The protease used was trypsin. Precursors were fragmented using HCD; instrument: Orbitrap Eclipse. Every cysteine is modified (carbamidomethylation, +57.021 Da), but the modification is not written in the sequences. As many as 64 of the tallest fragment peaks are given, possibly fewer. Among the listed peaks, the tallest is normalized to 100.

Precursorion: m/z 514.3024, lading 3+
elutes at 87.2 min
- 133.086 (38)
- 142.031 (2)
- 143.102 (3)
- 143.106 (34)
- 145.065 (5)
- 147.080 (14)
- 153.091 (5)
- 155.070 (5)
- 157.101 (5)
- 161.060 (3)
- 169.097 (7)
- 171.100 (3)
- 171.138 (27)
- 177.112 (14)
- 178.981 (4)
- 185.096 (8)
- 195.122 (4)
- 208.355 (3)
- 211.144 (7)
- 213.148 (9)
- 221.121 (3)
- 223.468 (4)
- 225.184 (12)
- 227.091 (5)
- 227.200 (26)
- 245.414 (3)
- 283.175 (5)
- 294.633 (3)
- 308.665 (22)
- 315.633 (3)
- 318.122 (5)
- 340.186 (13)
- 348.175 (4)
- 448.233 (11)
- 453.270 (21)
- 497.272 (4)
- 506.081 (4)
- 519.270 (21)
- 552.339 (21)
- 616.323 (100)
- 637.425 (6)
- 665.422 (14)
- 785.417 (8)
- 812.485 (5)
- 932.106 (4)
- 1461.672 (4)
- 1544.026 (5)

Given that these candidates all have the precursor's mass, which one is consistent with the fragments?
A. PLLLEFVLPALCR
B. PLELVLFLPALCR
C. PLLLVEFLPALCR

PLELVLFLPALCR, listed as B.

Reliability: 99%
Identified fragments: 169.097 internal PA, 211.144 b2, 308.665 y5^2, 318.122 y2-NH3, 340.186 b3, 448.233 y3, 453.270 b4, 519.270 y4, 552.339 b5, 616.323 y5, 637.425 a6, 665.422 b6, 812.485 b7